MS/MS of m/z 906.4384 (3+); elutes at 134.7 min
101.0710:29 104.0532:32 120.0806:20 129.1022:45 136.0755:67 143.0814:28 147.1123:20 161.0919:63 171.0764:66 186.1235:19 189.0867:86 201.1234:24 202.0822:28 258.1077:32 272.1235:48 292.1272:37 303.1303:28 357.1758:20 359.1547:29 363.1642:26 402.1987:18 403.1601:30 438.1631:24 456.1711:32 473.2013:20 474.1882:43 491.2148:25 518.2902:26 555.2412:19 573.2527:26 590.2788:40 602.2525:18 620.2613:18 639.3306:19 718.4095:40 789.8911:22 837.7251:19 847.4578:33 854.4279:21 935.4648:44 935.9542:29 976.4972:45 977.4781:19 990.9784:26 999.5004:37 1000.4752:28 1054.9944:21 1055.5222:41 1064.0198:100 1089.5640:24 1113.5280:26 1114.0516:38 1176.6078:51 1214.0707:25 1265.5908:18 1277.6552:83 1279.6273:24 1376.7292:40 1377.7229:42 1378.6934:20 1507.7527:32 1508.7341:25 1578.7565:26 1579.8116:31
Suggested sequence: TSTSNVEQYQAMVTSLEESLNKEK as its M+1 isotope, good
PTMs: none; Formula: C113H186N30O45S; Calculated monoisotopic mass: 2715.2909 Da; Share of listed intensity explained: 75%; Cleavages seen: 17 of 23; Protein's organism: Homo sapiens; Precursor neutral mass: 2716.293 Da (M+1 peak); Stretches of unproven order: T1-S2, S4-N5, Y9-Q10, S19-L20, N21-E23
Fragment matches: 101.0710 (Q immonium); 104.0532 (M immonium); 129.1022 (y1-H2O+); 136.0755 (Y immonium); 147.1123 (y1+); 161.0919 (a2+); 171.0764 (b2-H2O+); 189.0867 (b2+); 201.1234 (internal VT); 202.0822 (internal SN); 258.1077 (internal EQ); 272.1235 (b3-H2O+); 292.1272 (internal QY); 303.1303 (internal TSN); 357.1758 (internal VEQ); 359.1547 (b4-H2O+); 363.1642 (internal YQA); 402.1987 (internal TSNV); 473.2013 (b5-H2O+); 474.1882 (b5-NH3+); 491.2148 (b5+); 518.2902 (y4+); 573.2527 (b6-NH3+); 590.2788 (b6+); 639.3306 (y11++); 718.4095 (y6+); 789.8911 (y14++); 847.4578 (y7+); 935.4648 (y16++); 976.4972 (y8+); 990.9784 (y17-NH3++); 999.5004 (y17++); 1054.9944 (y18-H2O++); 1055.5222 (y18-NH3++); 1064.0198 (y18++); 1089.5640 (y9+); 1176.6078 (y10+); 1214.0707 (y21++); 1277.6552 (y11+); 1376.7292 (y12+); 1377.7229 (y12+ iso1); 1507.7527 (y13+)

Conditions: The sample analysed here came from Homo sapiens. The sample: strain: primary erythroid progenitor (CFU-E) cells; material: whole cell lysate; clinical group: healthy donor; treatment: unstimulated, growth factor deprived; method: label-free LC-MS/MS, Q Exactive. The enzyme used for digestion was trypsin. Fragmentation = HCD.